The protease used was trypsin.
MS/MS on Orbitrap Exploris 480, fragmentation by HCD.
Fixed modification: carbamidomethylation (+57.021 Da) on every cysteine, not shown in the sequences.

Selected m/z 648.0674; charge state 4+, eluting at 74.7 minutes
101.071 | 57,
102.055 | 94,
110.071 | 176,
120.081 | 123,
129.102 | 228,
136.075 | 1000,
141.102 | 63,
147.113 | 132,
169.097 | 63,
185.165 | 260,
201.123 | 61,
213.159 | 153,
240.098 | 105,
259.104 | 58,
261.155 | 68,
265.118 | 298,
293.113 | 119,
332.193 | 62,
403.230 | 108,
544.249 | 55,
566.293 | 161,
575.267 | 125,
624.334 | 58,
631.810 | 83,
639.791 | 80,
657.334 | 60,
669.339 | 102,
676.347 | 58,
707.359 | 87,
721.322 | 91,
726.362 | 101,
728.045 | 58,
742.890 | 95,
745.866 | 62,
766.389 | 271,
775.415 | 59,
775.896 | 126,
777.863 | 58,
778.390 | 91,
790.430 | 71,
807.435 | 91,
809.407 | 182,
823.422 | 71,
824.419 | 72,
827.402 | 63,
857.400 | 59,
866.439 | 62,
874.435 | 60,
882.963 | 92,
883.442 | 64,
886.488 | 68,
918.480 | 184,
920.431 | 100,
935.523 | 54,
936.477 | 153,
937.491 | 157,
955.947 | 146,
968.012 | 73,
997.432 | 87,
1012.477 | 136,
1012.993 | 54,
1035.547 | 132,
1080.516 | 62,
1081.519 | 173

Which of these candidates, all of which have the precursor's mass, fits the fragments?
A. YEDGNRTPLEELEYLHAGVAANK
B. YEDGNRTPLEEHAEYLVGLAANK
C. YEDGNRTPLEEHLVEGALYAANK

Result: C, YEDGNRTPLEEHLVEGALYAANK.

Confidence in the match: 99%
Fragment annotation:
| m/z | ion |
|---|---|
| 136.08 | Imm-Y |
| 265.12 | a2 |
| 766.39 | y21^3+ |
| 185.17 | internal LV-CO |
| 129.10 | y1-H2O |
| 809.41 | y22^3+ |
| 110.07 | Imm-H |
| 566.29 | y5 |
| 213.16 | internal LV |
| 936.48 | y9 |
| 955.95 | b17^2+ |
| 1035.55 | y10 |
| 147.11 | y1 |
| 293.11 | b2 |
| 403.23 | y4 |
| 920.43 | b16^2+ |
| 102.06 | Imm-E |
| 721.32 | b12^2+ |
| 807.44 | y8 |
| 261.16 | y2 |
| 827.40 | b14^2+ |
| 332.19 | y3 |
| 728.05 | y20^3+ |
| 777.86 | b13^2+ |